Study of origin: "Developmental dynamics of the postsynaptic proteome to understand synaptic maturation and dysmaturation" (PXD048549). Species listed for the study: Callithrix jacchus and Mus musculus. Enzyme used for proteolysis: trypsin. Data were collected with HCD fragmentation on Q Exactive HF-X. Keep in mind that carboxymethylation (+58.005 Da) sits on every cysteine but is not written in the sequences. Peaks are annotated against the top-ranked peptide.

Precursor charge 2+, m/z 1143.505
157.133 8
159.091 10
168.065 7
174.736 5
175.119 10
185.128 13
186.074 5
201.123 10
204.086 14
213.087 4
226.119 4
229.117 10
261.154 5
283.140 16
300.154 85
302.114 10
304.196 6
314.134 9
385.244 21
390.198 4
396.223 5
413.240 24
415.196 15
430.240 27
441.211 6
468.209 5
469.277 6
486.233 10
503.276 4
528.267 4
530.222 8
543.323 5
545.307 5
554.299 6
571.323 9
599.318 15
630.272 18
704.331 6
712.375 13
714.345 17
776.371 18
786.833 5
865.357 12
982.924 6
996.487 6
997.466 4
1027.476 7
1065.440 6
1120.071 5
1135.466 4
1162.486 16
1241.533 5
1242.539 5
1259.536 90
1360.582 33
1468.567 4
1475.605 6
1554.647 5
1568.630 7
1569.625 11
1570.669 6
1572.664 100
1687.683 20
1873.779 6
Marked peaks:
* 157.13 = a(2)
* 159.09 = imm(W)
* 175.12 = y(1)
* 185.13 = b(2)
* 201.12 = int LD-28
* 213.09 = int DP
* 229.12 = int LD
* 300.15 = b(3)
* 302.11 = int WD
* 314.13 = int PDT
* 385.24 = a(4)
* 413.24 = b(4)
* 415.20 = int DLW
* 430.24 = y(4)
* 530.22 = int DLWD
* 543.32 = y(5)
* 571.32 = a(5)
* 599.32 = b(5)
* 630.27 = y(11)^2+
* 704.33 = y(6)
* 714.35 = b(6)
* 786.83 = y(14)^2+
* 865.36 = y(7)
* 1027.48 = b(9)
* 1065.44 = y(9)
* 1162.49 = y(10)
* 1241.53 = y(11)-18
* 1242.54 = y(11)-18 iso1
* 1259.54 = y(11)
* 1360.58 = y(12)
* 1475.61 = y(13)
* 1554.65 = y(14)-18
* 1572.66 = y(14)
* 1687.68 = y(15)
* 1873.78 = y(16)
Best hit: ALDLWDPDTPPAECCLPSAR
Assignment confidence: 0.99
Modified residues: only the fixed ones; Elemental formula: C98H148N24O35S2; Calculated monoisotopic mass: 2284.9980 Da; Intensity explained: 76%; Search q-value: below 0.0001; Neutral mass: 2284.995 Da; Order not fixed by the main ion series: A1-L2, A12-E13, P17-A19